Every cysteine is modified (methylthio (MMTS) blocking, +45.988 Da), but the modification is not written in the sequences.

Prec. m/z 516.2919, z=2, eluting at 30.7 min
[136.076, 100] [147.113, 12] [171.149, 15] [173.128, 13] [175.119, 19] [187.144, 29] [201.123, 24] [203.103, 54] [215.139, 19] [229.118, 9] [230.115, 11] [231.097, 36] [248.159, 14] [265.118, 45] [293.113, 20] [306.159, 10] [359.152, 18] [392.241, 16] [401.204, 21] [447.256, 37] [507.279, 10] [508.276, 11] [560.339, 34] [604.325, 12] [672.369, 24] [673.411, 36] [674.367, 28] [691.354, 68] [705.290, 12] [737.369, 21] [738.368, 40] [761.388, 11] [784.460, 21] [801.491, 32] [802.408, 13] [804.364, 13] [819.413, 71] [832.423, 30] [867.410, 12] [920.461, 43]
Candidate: TEQLIAQTK
Posterior probability: 99%
PTMs: none; Molecular formula: C44H78N12O16; Calculated mass: 1030.5659 Da; Intensity explained: 27%; Backbone bonds with an ion: 6 of 8; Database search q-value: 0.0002; From protein: Neurolysin, mitochondrial (Nln, P42676); Protein positions: 61-69; Measured neutral mass: 1030.569 Da; Order not shown by the fragments: T1-E2, A6-Q7
Matched peaks: y1 147.113, y2 248.159, y4 447.256, y5 560.339, y7 801.491, b2 231.097, b3 359.152, y7-NH3 784.460, y7-H2O 2+ 392.241, a2 203.103, p-H2O 2+ 507.279

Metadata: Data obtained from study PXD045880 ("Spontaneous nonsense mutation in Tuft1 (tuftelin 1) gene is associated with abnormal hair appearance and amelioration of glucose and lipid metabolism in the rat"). Sample species: Rattus norvegicus. Sample details: strain: BXH6 recombinant inbred; material: liver; genotype: wild type. Proteins were proteolysed with trypsin. Measured on Orbitrap Exploris 480 (HCD).